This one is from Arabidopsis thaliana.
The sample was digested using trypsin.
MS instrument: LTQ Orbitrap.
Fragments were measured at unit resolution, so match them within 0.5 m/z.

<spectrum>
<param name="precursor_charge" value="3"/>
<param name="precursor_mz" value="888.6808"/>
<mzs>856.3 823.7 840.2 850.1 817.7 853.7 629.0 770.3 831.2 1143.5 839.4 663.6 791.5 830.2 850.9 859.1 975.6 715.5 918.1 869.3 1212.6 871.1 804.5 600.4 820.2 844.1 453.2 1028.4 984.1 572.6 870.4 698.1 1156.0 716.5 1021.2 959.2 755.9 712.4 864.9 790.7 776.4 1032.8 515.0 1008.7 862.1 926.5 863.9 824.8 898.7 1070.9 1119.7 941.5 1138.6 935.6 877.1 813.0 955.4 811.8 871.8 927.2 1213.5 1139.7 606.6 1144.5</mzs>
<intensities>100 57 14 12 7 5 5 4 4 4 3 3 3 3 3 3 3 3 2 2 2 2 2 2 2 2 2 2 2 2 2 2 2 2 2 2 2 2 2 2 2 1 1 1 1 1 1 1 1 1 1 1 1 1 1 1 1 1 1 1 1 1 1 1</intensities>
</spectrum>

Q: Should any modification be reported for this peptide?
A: Yes. Modification entry: phosphorylation on S12 and phosphorylation on S13.

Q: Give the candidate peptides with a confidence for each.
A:
- KKGIVEDEEDLS[Phospho]S[Phospho]DEDDFYDR [99%]

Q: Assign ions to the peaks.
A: {"856.3": "p-H3PO4 3+", "840.2": "y20-H2O 3+", "629.0": "b11 2+", "770.3": "b7", "663.6": "b12-H3PO4 2+", "830.2": "y6", "975.6": "b16 2+", "918.1": "b15 2+", "869.3": "b15-H3PO4 2+", "804.5": "b14-H3PO4 2+", "600.4": "y4", "453.2": "y3"}

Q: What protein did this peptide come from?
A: (thale cress) hypothetical protein (AT9943_LOCUS20782, A0A7G2FCA0), residues 368 to 388; it is shared, with other genes numbering 2.

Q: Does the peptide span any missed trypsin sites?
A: Missed cleavage count: 2; located after K1 and K2.

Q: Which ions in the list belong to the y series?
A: y3, y4 and y6.

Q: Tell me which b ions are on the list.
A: b7, b11, b15 and b16.